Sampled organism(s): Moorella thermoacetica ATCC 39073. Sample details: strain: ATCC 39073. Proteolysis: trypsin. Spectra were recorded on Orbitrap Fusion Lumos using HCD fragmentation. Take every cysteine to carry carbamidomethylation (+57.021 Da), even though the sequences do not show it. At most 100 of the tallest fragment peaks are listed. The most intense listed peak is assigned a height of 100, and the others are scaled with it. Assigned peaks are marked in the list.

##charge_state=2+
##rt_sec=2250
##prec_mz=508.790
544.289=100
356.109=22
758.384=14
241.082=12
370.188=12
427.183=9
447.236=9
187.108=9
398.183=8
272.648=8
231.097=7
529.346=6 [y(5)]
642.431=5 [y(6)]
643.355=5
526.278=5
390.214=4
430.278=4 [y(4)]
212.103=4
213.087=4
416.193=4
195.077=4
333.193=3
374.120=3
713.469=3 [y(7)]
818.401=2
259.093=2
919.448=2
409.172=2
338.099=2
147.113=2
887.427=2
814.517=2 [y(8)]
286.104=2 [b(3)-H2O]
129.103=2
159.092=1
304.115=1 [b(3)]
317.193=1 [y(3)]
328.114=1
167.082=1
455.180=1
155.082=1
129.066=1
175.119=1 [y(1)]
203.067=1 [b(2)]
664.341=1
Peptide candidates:
* SDTALVIAAR	90%
Formula: C43H77N13O15
Calculated monoisotopic mass: 1015.5662 Da
Share of listed intensity explained: 9%
Cleavages seen: 7 of 9
Residues whose order the peaks leave open: S1-D2
Likely also present: EEDVPGGWK/2 at m/z 508.74, with y(1) at 147.113; b(2) at 259.093; y(2) at 333.193; b(3) at 374.120; y(3) at 390.214; y(4) at 447.236; y(5) at 544.289; y(6) at 643.355; y(7) at 758.384; y(8) at 887.427